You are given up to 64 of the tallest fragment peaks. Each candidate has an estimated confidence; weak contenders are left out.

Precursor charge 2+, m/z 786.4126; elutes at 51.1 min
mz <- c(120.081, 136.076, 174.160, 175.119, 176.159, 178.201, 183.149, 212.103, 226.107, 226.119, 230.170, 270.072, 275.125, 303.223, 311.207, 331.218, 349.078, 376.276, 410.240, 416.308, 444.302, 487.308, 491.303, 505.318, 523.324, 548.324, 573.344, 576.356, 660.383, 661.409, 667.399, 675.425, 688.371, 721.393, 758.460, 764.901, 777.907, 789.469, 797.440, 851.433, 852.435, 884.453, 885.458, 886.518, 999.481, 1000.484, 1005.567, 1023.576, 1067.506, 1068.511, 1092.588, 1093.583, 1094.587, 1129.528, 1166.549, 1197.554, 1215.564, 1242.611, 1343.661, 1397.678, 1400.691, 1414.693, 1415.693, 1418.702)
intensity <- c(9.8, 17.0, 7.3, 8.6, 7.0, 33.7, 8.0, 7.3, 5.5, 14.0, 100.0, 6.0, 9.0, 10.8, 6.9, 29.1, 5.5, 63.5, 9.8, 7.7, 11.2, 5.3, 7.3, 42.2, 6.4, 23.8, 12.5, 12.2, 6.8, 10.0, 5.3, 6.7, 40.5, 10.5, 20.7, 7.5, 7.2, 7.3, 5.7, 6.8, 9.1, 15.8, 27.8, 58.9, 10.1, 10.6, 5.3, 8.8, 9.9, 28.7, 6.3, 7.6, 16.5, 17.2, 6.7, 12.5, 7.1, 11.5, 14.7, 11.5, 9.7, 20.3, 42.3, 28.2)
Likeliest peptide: [+229.1629]-TIEDYTDEK[+229.1629], probability 0.99
Molecular formula: C63[13C]8H112N12[15N]2O25; Calculated mass: 1570.8132 Da; Error: -1.6 ppm; Backbone bonds with an ion: 7 of 8; Organism: Mus musculus; Observed mass: 1570.811 Da
Fragment assignments: 136.076: imm Y | 230.170: whole tag | 303.223: a1 | 331.218: b1 | 376.276: y1 | 416.308: a2 | 444.302: b2 | 487.308: y2-H2O | 505.318: y2 | 573.344: b3 | 688.371: b4 | 721.393: y4 | 777.907: p-NH3^2+ | 851.433: b5 | 884.453: y5 | 999.481: y6 | 1000.484: y6 M+1 | 1067.506: b7

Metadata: The sample originates from Mus musculus. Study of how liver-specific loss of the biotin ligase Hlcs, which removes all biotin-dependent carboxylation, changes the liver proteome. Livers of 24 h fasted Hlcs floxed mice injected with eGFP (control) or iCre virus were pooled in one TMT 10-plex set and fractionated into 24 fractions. Sample details: run type: fraction series; material: liver; genotype: Hlcs floxed; time: 24 h fasted; tmt mix: eGFP-injected control and iCre-injected Hlcs liver knockout; fraction: 19. Digestion: trypsin. Acquisition details: instrument Orbitrap Fusion Lumos, fragmentation HCD.